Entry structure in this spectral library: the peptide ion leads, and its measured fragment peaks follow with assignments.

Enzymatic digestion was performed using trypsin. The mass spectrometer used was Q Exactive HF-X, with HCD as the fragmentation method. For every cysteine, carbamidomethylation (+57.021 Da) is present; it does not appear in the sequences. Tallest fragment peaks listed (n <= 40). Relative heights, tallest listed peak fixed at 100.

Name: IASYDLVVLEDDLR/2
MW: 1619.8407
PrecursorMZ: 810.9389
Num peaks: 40
120.082 6
136.077 10 immonium Y
157.136 26 a2
175.121 8 y1
185.131 37 b2
223.111 9 int(SY-CO)
228.137 17
251.105 6 int(SY)
254.153 12 b3-H2O
272.164 21 b3
288.206 43 y2
291.173 6
300.933 6
328.190 6 int(DLV)
341.223 8
366.134 27 int(SYD)
403.237 10 y3
437.172 12 int(ASYD)
461.208 7
479.219 10 int(SYDL)
518.264 12 y4
522.260 6 a5
532.246 12 b5-H2O
550.256 19 b5
560.278 7
578.288 8
631.319 6
645.330 6 b6-H2O
647.307 28 y5
649.329 11
663.346 6 b6
760.392 59 y6
762.415 6 b7
859.463 100 y7
958.533 59 y8
1071.618 28 y9
1180.593 6
1186.646 33 y10
1349.714 11 y11
1436.740 24 y12
Assignment confidence: confident

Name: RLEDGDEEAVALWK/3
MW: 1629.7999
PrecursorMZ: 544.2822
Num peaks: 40
102.057 66 immonium E
110.073 10
120.083 9
129.104 16 y1-H2O
130.052 12
130.088 13 y1-NH3
143.120 17 int(AV-CO)
147.115 21 y1
157.135 8
159.094 30 immonium W
171.115 14 int(AV)
199.183 74
227.178 20
229.158 25
241.085 13 int(EE-H2O)
242.153 13 int(AVA)
245.080 8 int(ED)
259.096 9 int(EE)
270.195 10 b2
333.196 64 y2
355.239 8 int(AVAL)
399.241 18 b3
446.282 27 y3
514.268 34 b4
517.320 77 y4
571.292 28 b5
616.390 48 y5
668.310 8 b6-H2O
686.319 100 b6
687.429 48 y6
746.451 16
787.367 11 a7
815.363 66 b7
816.357 14
816.480 12 y7
861.479 73
944.409 39 b8
945.396 15
974.563 11
1015.447 25 b9
Assignment confidence: confident

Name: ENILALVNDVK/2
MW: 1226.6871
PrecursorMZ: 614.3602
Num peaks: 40
102.057 8 a1
120.083 13
129.104 9 y1-H2O
147.115 12 y1
185.131 9 int(LA)
199.074 8
199.183 20 int(IL-CO)
200.142 29 int(NI-CO)
215.142 7
226.085 39 b2-H2O
227.178 12 int(IL)
228.137 16 int(NI)
243.137 7
244.096 100 b2
246.184 16 y2
294.148 12
298.216 9 int(ILA)
311.175 36
329.149 13 int(VND)
339.170 38 b3-H2O
357.181 37 b3
361.213 8 y3
424.264 7
425.249 7
442.229 7
452.256 20 b4-H2O
475.257 26 y4
513.265 8
523.294 8 b5-H2O
541.303 8 b5
574.327 33 y5
677.386 7
687.412 48 y6
758.451 93 y7
824.460 6
871.535 65 y8
984.620 16 y9
1001.486 9
1002.473 12
1099.561 7
Assignment confidence: confident